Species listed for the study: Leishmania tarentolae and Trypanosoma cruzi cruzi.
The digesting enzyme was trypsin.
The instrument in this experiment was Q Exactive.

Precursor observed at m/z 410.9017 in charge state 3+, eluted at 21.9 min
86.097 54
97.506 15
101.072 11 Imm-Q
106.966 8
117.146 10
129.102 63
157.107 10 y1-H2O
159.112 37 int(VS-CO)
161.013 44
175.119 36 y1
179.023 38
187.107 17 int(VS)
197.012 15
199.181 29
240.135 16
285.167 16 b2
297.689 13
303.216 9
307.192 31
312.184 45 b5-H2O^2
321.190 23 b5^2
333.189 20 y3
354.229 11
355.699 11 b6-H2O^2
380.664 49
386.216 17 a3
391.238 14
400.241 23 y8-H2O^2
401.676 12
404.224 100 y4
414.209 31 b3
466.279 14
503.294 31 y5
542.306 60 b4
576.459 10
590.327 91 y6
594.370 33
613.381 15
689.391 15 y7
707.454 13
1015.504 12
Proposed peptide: RQEKVSVATGR [near certain, 99%]
PTMs: none; Elemental formula: C50H91N19O17; Monoisotopic mass: 1229.6840 Da; Intensity explained: 53%; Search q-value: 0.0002; Precursor neutral mass: 1229.683 Da; Stretches of unproven order: R1-Q2, T9-G10